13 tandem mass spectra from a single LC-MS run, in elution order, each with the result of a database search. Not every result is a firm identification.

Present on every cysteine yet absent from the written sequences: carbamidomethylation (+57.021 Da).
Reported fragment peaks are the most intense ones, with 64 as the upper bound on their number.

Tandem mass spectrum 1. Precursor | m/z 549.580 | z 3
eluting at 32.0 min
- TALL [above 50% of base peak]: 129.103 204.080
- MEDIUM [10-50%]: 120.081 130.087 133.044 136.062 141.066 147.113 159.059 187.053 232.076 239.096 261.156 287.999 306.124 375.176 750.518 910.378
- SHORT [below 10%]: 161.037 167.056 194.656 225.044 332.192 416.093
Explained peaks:
| m/z | ion |
|---|---|
| 147.113 | y1+ +K |
| 261.156 | y2+ +N |
| 332.192 | y3+ +A |
| 910.378 | y8+ |
| 232.076 | b2+ +CA |
| 129.103 | y1-H2O+ |
| 130.087 | y1-NH3+ |
| 133.044 | a1+ |
| 204.080 | a2+ |
| 120.081 | Imm-F |
Likeliest peptide: CAPASHLSDNDFANK (confidence 90%)
Cleavages seen: 5 of 14
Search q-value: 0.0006
Stretches of unproven order: C1-A2, P3-L7, S8-F12

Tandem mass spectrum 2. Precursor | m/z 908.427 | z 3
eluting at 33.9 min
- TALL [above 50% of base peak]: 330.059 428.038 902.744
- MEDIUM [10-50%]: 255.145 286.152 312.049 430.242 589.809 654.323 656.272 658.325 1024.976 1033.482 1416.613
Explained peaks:
| m/z | ion |
|---|---|
| 430.242 | y4+ |
| 658.325 | y6+ +NN |
| 1416.613 | y14+ |
| 286.152 | b2+ +RE |
| 589.809 | b10++ |
| 1033.482 | b19++ |
| 255.145 | y2-NH3+ |
| 902.744 | prec-NH3+++ |
Likeliest peptide: REVRPPAGWEEPGSSNNSDNNGTPR (confidence 60%) / something else (confidence 40%)

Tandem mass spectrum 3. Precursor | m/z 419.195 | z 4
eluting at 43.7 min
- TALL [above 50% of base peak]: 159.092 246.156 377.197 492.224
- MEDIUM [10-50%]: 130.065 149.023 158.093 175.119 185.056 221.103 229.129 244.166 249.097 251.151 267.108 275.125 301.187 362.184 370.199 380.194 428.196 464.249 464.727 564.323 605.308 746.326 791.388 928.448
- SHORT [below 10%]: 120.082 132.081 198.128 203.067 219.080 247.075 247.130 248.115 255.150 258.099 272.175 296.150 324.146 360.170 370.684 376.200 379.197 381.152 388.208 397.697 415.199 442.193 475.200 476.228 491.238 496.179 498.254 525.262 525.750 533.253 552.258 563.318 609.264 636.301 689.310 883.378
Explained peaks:
| m/z | ion |
|---|---|
| 175.119 | y1+ +R |
| 246.156 | y2+ +A |
| 377.197 | y3+ +M |
| 492.224 | y4+ +D |
| 605.308 | y5+ +L |
| 791.388 | y6+ +W |
| 928.448 | y7+ +H |
| 464.727 | y7++ |
| 533.253 | y8++ +H |
| 496.179 | b4+ |
| 609.264 | b5+ +L |
| 746.326 | b6+ +H |
| 883.378 | b7+ +H |
| 442.193 | b7++ |
| 158.093 | y1-NH3+ |
| 229.129 | y2-NH3+ |
| 360.170 | y3-NH3+ |
| 475.200 | y4-NH3+ |
| 203.067 | a2+ |
| 219.080 | int. DM-CO |
| 247.075 | int. DM |
| 247.130 | int. HH-CO |
| 251.151 | int. HL |
| 275.125 | int. HH |
| 296.150 | int. HW-CO |
| 324.146 | int. HW |
| 381.152 | int. DQH |
| 388.208 | int. HLH |
| 415.199 | int. WLD |
| 552.258 | int. HWLD |
| 159.092 | Imm-W |
Likeliest peptide: DDQHLHHWLDMAR (confidence 99%)
Cleavages seen: 9 of 12
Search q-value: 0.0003
Stretches of unproven order: D1-H4
Looks chimeric with: EHIPVLVYGPK, charge 3, m/z 417.91; its peaks: y2+ 244.166, b2+ 267.108, y3+ 301.187, b3+ 380.194, y4+ 464.249, y5+ 563.318

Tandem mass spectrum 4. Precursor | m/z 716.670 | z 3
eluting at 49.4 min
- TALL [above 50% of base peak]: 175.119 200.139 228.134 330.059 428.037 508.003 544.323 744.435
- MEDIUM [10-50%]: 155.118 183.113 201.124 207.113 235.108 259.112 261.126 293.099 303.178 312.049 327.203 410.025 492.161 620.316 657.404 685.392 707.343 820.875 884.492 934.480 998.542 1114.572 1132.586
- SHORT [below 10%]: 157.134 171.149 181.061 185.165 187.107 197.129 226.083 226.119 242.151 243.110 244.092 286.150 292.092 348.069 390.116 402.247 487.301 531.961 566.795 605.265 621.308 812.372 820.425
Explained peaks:
| m/z | ion |
|---|---|
| 175.119 | y1+ +R |
| 303.178 | y2+ +Q |
| 487.301 | y4+ +AI |
| 544.323 | y5+ +G |
| 657.404 | y6+ +I |
| 744.435 | y7+ +S |
| 235.108 | b2+ +SF |
| 605.265 | b5+ +QNQ |
| 286.150 | y2-NH3+ |
| 884.492 | y9-H3PO4+ |
| 998.542 | y10-H3PO4+ |
| 207.113 | a2+ |
| 242.151 | int. IGA |
Likeliest peptide: SFQNQYGNINS(+79.97)ASIGAIQR (confidence 95%)
Cleavages seen: 8 of 18
Stretches of unproven order: S1-F2, Q3-Q5, Y6-A12, A16-I17

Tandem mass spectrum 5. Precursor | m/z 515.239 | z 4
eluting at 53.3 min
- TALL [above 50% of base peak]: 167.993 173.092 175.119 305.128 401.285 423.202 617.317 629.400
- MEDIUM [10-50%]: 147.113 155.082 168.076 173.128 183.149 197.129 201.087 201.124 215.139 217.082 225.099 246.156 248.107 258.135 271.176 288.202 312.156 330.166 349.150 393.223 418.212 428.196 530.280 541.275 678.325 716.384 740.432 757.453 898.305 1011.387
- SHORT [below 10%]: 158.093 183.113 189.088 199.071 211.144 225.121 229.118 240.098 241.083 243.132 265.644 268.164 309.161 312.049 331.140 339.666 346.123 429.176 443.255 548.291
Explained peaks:
| m/z | ion |
|---|---|
| 175.119 | y1+ +R |
| 246.156 | y2+ +A |
| 393.223 | y3+ +F |
| 530.280 | y4+ +H |
| 265.644 | y4++ |
| 617.317 | y5+ +S |
| 309.161 | y5++ |
| 716.384 | y6+ +V |
| 201.087 | b2+ +AE |
| 158.093 | y1-NH3+ |
| 173.092 | a2+ |
Likeliest peptide: AELEEY(+79.97)REELVSHFAR (confidence 90%)
Cleavages seen: 7 of 15
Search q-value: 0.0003
Stretches of unproven order: A1-E2, L3-L10
Looks chimeric with: ISELSEEQIDILR, charge 3, m/z 515.61; its peaks: b2+ 201.124, y2+ 288.202, b3+ 330.166, y3+ 401.285, y5+ 629.400, y6+ 757.453

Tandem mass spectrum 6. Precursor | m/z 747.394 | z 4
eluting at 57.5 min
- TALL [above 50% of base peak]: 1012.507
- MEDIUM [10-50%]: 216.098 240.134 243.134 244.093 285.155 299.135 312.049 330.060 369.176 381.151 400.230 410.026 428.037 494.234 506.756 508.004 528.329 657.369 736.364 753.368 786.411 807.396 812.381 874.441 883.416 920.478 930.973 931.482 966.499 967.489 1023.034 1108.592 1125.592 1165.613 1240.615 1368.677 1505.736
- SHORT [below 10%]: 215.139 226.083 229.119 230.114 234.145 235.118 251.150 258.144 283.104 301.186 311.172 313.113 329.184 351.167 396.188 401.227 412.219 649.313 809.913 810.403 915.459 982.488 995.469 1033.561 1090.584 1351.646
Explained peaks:
| m/z | ion |
|---|---|
| 400.230 | y3+ +PQR |
| 528.329 | y4+ +K |
| 657.369 | y5+ +E |
| 786.411 | y6+ +E |
| 915.459 | y7+ +E |
| 1012.507 | y8+ +P |
| 506.756 | y8++ |
| 1125.592 | y9+ +I |
| 1240.615 | y10+ +D |
| 1368.677 | y11+ +Q |
| 1505.736 | y12+ +H |
| 753.368 | y12++ |
| 809.913 | y13++ +L |
| 874.441 | y14++ +E |
| 930.973 | y15++ +I |
| 966.499 | y16++ +A |
| 1023.034 | y17++ +L |
| 258.144 | b3+ +VTG |
| 329.184 | b4+ +A |
| 931.482 | b18++ |
| 1165.613 | b22++ |
| 995.469 | y8-NH3+ |
| 1351.646 | y11-NH3+ |
| 240.134 | b3-H2O+ |
| 311.172 | b4-H2O+ |
| 812.381 | b9-NH3+ |
| 1108.592 | b12-H2O+ |
| 301.186 | a4+ |
| 215.139 | int. LE-CO |
| 216.098 | int. GAS |
| 226.083 | int. EN-H2O |
| 229.119 | int. DI |
| 230.114 | int. TGA |
| 243.134 | int. LE |
| 244.093 | int. EN |
| 251.150 | int. LH |
| 285.155 | int. NGL |
| 381.151 | int. HQD |
| 494.234 | int. LHQD |
Likeliest peptide: VTGASLENGLLAIELHQDIPEEEKPQR (confidence 99%)
Cleavages seen: 17 of 26
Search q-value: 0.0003
Stretches of unproven order: V1-G3, S5-L10, P25-R27

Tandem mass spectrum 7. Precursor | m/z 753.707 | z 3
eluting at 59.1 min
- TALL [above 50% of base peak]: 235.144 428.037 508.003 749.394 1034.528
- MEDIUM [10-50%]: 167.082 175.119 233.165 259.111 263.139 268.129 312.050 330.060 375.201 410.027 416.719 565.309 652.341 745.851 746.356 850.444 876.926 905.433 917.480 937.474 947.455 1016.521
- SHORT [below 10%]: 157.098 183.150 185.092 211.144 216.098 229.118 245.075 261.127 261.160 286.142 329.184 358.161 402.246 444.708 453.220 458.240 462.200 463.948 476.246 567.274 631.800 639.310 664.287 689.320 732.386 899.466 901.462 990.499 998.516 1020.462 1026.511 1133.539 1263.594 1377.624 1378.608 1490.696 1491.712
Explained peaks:
| m/z | ion |
|---|---|
| 175.119 | y1+ +R |
| 402.246 | y3+ +NI |
| 565.309 | y4+ +Y |
| 652.341 | y5+ +S |
| 749.394 | y6+ +P |
| 375.201 | y6++ |
| 850.444 | y7+ +T |
| 937.474 | y8+ +S |
| 1034.528 | y9+ +P |
| 261.160 | b2+ +LF |
| 476.246 | b4+ +SQ |
| 416.719 | y7-H2O++ |
| 1016.521 | y9-H2O+ |
| 947.455 | y17-H2O++ |
| 458.240 | b4-H2O+ |
| 917.480 | b9-H3PO4+ |
| 233.165 | a2+ |
| 268.129 | int. PST-H2O |
| 286.142 | int. PST |
| 329.184 | int. SQL |
| 462.200 | int. PSYN |
Likeliest peptide: LFSQLTGST(+79.97)PLPSTPSYNIR (confidence 50%) / LFSQLTGS(+79.97)TPLPSTPSYNIR (confidence 30%) / LFSQLT(+79.97)GSTPLPSTPSYNIR (confidence 15%)

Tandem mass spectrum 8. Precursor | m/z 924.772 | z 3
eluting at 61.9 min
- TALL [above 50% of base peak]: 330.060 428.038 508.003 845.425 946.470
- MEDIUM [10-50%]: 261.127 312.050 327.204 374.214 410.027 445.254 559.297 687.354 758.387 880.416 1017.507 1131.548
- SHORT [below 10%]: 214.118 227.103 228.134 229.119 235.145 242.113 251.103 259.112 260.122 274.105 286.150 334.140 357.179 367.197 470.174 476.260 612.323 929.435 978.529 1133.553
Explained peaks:
| m/z | ion |
|---|---|
| 374.214 | y3+ +AQR |
| 445.254 | y4+ +A |
| 559.297 | y5+ +N |
| 687.354 | y6+ +Q |
| 758.387 | y7+ +A |
| 845.425 | y8+ +S |
| 946.470 | y9+ +T |
| 1017.507 | y10+ +A |
| 1131.548 | y11+ +N |
| 251.103 | b2+ +YS |
| 880.416 | b8+ |
| 286.150 | y2-NH3+ |
| 929.435 | y9-NH3+ |
| 334.140 | b3-H2O+ |
| 214.118 | int. NV |
| 228.134 | int. LN |
| 229.119 | int. LD |
| 242.113 | int. STA-H2O |
| 260.122 | int. STA |
| 274.105 | int. SEG |
| 327.204 | int. LNV |
Likeliest peptide: YSTAMLNVISEGLDM(+15.99)NATSAQNAAQR (confidence 75%) / YSTAM(+15.99)LNVISEGLDMNATSAQNAAQR (confidence 10%)

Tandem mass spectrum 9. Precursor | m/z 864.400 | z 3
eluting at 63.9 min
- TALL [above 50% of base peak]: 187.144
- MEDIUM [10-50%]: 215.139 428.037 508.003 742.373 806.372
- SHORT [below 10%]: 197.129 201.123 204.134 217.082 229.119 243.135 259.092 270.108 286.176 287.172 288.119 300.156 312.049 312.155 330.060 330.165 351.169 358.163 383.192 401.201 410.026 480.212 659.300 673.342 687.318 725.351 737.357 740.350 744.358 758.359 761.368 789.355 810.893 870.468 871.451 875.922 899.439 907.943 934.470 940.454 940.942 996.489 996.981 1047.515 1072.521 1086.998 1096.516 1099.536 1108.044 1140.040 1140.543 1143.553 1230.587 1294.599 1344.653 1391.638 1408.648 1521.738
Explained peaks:
| m/z | ion |
|---|---|
| 204.134 | y2+ +GK |
| 351.169 | y3+ +M(+15.99) |
| 480.212 | y4+ +E |
| 737.357 | y6+ +KE |
| 215.139 | b2+ +TL |
| 286.176 | b3+ +A |
| 401.201 | b4+ +D |
| 287.172 | y3-CH4SO+ |
| 806.372 | y7-H3PO4+ |
| 934.470 | y8-H3PO4+ |
| 1294.599 | y12-H3PO4+ |
| 1408.648 | y13-H3PO4+ |
| 761.368 | y14-H3PO4++ |
| 810.893 | y15-H3PO4++ |
| 996.489 | y18-H3PO4++ |
| 1086.998 | y19-H2O++ |
| 1140.040 | y21-H3PO4++ |
| 197.129 | b2-H2O+ |
| 383.192 | b4-H2O+ |
| 187.144 | a2+ |
| 201.123 | int. EV-CO |
| 217.082 | int. DT |
| 229.119 | int. EV |
| 243.135 | int. LE |
| 259.092 | int. EE |
| 270.108 | int. ADT-H2O |
| 288.119 | int. ADT |
| 300.156 | int. LAD |
| 312.155 | int. DTL-H2O |
| 330.165 | int. DTL |
| 358.163 | int. EEV |
| 1140.543 | y21-H3PO4++ iso1 |
Likeliest peptide: TLADTLEEVLNSSADKS(+79.97)KEEM(+15.99)GK (confidence 95%)
Cleavages seen: 7 of 22
Stretches of unproven order: T1-L2, T5-S17, K18-E19, G22-K23

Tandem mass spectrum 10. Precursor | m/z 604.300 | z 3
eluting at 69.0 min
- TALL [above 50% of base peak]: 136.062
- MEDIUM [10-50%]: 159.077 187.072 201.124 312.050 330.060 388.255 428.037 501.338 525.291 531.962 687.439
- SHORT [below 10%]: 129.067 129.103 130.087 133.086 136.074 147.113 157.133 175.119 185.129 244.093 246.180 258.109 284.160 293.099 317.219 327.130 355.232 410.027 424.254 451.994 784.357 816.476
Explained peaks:
| m/z | ion |
|---|---|
| 147.113 | y1+ +K |
| 246.180 | y2+ +V |
| 317.219 | y3+ +A |
| 388.255 | y4+ +A |
| 501.338 | y5+ +I |
| 687.439 | y7+ +SV |
| 816.476 | y8+ +E |
| 129.067 | b2+ +AG |
| 244.093 | b3+ +D |
| 129.103 | y1-H2O+ |
| 130.087 | y1-NH3+ |
| 784.357 | b8-H3PO4+ |
| 355.232 | int. VIAA |
Likeliest peptide: AGDLTQS(+79.97)EIESVIAAVK (confidence 60%) / AGDLT(+79.97)QSEIESVIAAVK (confidence 40%)

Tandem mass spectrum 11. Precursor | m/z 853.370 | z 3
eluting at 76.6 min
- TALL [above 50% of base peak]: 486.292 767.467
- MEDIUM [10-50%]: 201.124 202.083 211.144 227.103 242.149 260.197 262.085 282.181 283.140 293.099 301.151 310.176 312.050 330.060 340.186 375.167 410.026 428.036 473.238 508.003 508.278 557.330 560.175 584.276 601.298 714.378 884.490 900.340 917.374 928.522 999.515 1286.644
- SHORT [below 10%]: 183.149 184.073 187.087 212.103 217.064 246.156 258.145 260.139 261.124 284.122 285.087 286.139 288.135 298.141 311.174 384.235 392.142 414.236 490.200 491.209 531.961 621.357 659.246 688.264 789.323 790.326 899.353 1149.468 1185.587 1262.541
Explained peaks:
| m/z | ion |
|---|---|
| 310.176 | y2+ +YK |
| 473.238 | y3+ +Y |
| 601.298 | y4+ +Q |
| 301.151 | y4++ |
| 714.378 | y5+ +L |
| 414.236 | y6++ +I |
| 884.490 | y7+ +G |
| 999.515 | y8+ +D |
| 1185.587 | y9+ +W |
| 1286.644 | y10+ +T |
| 262.085 | b2+ +M(+15.99)N |
| 375.167 | b3+ +I |
| 490.200 | b4+ +D |
| 584.276 | y4-NH3+ |
| 311.174 | b3-CH4SO+ |
| 688.264 | b6-H2O+ |
| 789.323 | b7-H3PO4+ |
| 917.374 | b8-H3PO4+ |
| 286.139 | int. DGI |
Likeliest peptide: M(+15.99)NIDTDT(+79.97)QWATWDGILQYYK (confidence 50%) / M(+15.99)NIDT(+79.97)DTQWATWDGILQYYK (confidence 45%) / M(+15.99)NIDTDTQWAT(+79.97)WDGILQYYK (confidence 5%)

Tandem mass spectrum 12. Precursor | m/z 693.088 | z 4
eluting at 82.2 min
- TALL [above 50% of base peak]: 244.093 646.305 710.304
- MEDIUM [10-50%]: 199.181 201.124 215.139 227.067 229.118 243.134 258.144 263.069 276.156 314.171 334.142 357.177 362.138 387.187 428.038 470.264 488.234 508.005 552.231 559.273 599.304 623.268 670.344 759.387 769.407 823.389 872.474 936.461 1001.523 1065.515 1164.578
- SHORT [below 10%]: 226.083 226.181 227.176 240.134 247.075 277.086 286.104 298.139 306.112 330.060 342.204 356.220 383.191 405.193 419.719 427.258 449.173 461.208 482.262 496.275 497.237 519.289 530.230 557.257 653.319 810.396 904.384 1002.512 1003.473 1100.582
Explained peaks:
| m/z | ion |
|---|---|
| 276.156 | y2+ +EK |
| 405.193 | y3+ +E |
| 552.231 | y4+ +M(+15.99) |
| 623.268 | y5+ +A |
| 710.304 | y6+ +S |
| 823.389 | y7+ +I |
| 936.461 | y8+ +L |
| 1065.515 | y9+ +E |
| 1164.578 | y10+ +V |
| 244.093 | b2+ +DQ |
| 357.177 | b3+ +I |
| 470.264 | b4+ +I |
| 599.304 | b5+ +E |
| 670.344 | b6+ +A |
| 769.407 | b7+ +V |
| 258.144 | y2-H2O+ |
| 387.187 | y3-H2O+ |
| 488.234 | y4-CH4SO+ |
| 559.273 | y5-CH4SO+ |
| 646.305 | y6-CH4SO+ |
| 759.387 | y7-CH4SO+ |
| 872.474 | y8-CH4SO+ |
| 1001.523 | y9-CH4SO+ |
| 1100.582 | y10-CH4SO+ |
| 226.083 | b2-H2O+ |
| 227.067 | b2-NH3+ |
| 653.319 | b6-NH3+ |
| 199.181 | int. II-CO |
| 201.124 | int. IS |
| 215.139 | int. IE-CO |
| 227.176 | int. II |
| 229.118 | int. VE |
| 243.134 | int. IE |
| 247.075 | int. MD |
| 277.086 | int. M(+15.99)E |
| 306.112 | int. SAM(+15.99) |
| 314.171 | int. IEA |
| 334.142 | int. M(+15.99)SV |
| 342.204 | int. VEL |
| 356.220 | int. IIE |
| 427.258 | int. IIEA |
Likeliest peptide: DQIIEAVSAM(+15.99)SVMDVVELISAM(+15.99)EEK (confidence 60%) / DQIIEAVSAMSVM(+15.99)DVVELISAM(+15.99)EEK (confidence 35%)

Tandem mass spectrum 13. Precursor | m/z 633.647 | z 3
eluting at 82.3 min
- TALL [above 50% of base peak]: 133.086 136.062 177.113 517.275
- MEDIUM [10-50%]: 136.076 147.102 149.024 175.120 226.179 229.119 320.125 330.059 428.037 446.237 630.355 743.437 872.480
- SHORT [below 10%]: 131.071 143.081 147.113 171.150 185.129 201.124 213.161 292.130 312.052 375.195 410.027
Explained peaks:
| m/z | ion |
|---|---|
| 175.120 | y1+ +R |
| 375.195 | y3+ +AE |
| 446.237 | y4+ +A |
| 517.275 | y5+ +A |
| 630.355 | y6+ +L |
| 743.437 | y7+ +I |
| 872.480 | y8+ +E |
| 320.125 | b3+ +DGF |
| 292.130 | a3+ |
Likeliest peptide: DGFAALAS(+79.97)TIEILAAAER (confidence 60%) / DGFAALAST(+79.97)IEILAAAER (confidence 30%)

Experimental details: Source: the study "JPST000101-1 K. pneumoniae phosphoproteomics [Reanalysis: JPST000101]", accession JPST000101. Biological source: Klebsiella pneumoniae. Experimental condition: extract: phosphopeptide enrichment. Enzyme: trypsin. Analysis was carried out on TripleTOF 5600.